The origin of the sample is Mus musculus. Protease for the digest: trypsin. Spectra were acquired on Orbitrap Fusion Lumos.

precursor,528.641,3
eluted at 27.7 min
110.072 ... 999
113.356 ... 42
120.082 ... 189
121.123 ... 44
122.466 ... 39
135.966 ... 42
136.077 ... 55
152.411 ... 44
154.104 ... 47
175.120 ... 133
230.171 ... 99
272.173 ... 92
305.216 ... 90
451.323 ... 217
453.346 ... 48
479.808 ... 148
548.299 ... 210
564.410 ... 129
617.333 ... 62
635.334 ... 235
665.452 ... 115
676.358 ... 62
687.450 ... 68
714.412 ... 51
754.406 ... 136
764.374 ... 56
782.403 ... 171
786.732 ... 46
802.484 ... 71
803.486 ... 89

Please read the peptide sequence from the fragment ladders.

Charge 3+ and m/z 528.641 put the neutral mass of the precursor at 1582.901 Da.

y ions: C-terminus first, starting mass water plus a proton (19.018):
y1 451.323: +432.305 = K(+304.21)
y2 564.410: +113.087 = L/I
y3 665.452: +101.042 = T
Last y ion to MH+: 918.46 = unidentified residues

We read the b series from the N-terminus, starting from a proton (1.007):
b2 548.299: +547.292 = a mass that would fit D + Q, or E + N, or G + W, after taking off the terminal +304.21
b3 635.334: +87.035 = S
b4 782.403: +147.069 = F

From b 782.403, y 665.452 and the neutral mass: 137.06 = H

What the steps support is [547.292 Da]SFHTLK[+304.2071]; they leave the rest open. Each L may be isoleucine.

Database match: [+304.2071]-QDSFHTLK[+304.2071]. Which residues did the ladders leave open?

547.292 Da is [+304.2071]-QD, whose residues add up to 547.293.
The peptide's calculated mass is 1582.896 Da.

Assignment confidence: confident
Fragment assignments:
110.072,immonium H
120.082,immonium F
305.216,intact tag
451.323,y1
548.299,b2
564.410,y2
617.333,b3-H2O
635.334,b3
665.452,y3
754.406,a4
782.403,b4